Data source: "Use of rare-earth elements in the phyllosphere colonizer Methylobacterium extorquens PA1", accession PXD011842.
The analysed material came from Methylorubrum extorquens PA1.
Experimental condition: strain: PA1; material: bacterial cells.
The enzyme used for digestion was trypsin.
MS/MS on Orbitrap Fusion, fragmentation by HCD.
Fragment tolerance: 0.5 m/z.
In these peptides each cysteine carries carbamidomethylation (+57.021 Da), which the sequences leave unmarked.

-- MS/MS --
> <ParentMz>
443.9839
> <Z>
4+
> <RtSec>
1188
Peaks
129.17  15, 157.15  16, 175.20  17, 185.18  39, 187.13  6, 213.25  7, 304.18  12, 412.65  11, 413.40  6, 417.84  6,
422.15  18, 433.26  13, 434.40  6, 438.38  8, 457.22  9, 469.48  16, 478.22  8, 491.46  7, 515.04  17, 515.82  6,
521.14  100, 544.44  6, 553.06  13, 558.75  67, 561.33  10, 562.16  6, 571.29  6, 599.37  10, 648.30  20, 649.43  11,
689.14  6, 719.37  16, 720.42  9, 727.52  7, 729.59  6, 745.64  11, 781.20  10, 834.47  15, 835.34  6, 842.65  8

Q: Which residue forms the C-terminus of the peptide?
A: Arginine [R].

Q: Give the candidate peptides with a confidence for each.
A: {"VLAIREEKDASQEER": "firm"}

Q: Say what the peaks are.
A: 175.20 y(1); 304.18 y(2); 433.26 y(3); 561.33 y(4); 648.30 y(5); 719.37 y(6); 834.47 y(7); 417.84 y(7)(2+); 689.14 y(11)(2+); 745.64 y(12)(2+); 781.20 y(13)(2+); 521.14 y(13)(3+); 558.75 y(14)(3+); 213.25 b(2); 157.15 y(1)-H2O; 185.18 a(2); 649.43 y(5) isotope; 720.42 y(6) isotope; 835.34 y(7) isotope